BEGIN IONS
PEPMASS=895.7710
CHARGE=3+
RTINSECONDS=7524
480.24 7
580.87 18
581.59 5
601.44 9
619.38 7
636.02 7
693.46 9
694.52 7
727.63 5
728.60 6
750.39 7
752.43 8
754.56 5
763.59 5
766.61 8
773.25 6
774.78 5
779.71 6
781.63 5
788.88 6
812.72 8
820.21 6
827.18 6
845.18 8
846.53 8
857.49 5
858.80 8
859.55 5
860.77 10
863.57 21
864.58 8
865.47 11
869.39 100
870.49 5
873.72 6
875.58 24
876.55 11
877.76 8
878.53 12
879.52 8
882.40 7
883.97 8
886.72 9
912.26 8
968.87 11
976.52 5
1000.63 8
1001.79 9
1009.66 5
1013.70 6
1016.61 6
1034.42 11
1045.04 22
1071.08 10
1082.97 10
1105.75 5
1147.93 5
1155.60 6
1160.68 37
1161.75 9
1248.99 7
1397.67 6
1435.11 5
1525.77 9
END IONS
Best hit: EYVNLMINQEYQPSTPTFLNAGR [probable]
Mass error: +0.3 ppm
Source protein: Ribonucleoside-diphosphate reductase subunit alpha (nrdE, P50620)
Protein positions: 139-161
Species: Bacillus subtilis
Residues whose order the peaks leave open: E1-V3, N4-L5, N8-Q9, E10-Y11, P13-S14, P16-R23
Peak annotations: y11++ 580.87, b5-H2O 601.44, b5 619.38, b6 750.39, b12++ 763.59, y8-H2O 857.49, b7 863.57, b7 13C 864.58, y8 875.58, y8 13C 876.55, y16++ 912.26, y17++ 968.87, y9 976.52, y18++ 1034.42, b9 1105.75, y20++ 1147.93, y11 1160.68, y11 13C 1161.75, b11 1397.67, b12 1525.77

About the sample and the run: The sample analysed here came from Bacillus subtilis subsp. subtilis str. 168. The sample: strain: 168 trp+; material: cells; extract: trypsin digest; method: LTQ Orbitrap Elite, CID. The digesting enzyme was trypsin. Fragmentation method: CID. Expect fragment mass errors of up to 0.5 m/z.